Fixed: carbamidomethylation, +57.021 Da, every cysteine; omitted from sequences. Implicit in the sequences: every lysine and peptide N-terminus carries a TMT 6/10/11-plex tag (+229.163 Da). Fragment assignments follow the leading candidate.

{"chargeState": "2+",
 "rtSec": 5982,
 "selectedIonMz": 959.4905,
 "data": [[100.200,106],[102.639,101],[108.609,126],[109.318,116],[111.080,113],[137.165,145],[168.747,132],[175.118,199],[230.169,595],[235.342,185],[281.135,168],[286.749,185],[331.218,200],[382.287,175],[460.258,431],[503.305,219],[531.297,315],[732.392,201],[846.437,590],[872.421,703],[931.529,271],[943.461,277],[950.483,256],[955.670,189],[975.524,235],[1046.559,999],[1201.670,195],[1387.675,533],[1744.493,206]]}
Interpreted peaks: 175.12 [y1]; 230.17 [intact tag]; 331.22 [b1]; 460.26 [b2]; 503.31 [a3]; 531.30 [b3]; 872.42 [b6]; 943.46 [b7]; 950.48 [precursor-H2O++]; 975.52 [y8]; 1046.56 [y9]; 1387.68 [y12]
Leading candidate: TEAPEDAPGIQELYR [fairly high]
Modified residues: only the fixed ones
Chemical formula: C81[13C]4H133N20[15N]O29
Theoretical neutral mass: 1916.9683 Da
Precursor error: -0.9 ppm
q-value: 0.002
From protein: Iron hydrogenase small subunit domain-containing protein (CIAO3, A0ABI7WK47)
Protein positions: 474-488
Neutral mass: 1916.966 Da

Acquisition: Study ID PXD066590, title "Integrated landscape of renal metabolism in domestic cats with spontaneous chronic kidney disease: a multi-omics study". The sample was prepared from Felis catus. Recorded for this sample: material: kidney cortex. Proteolysis: trypsin. Spectra were acquired on Orbitrap Fusion Lumos.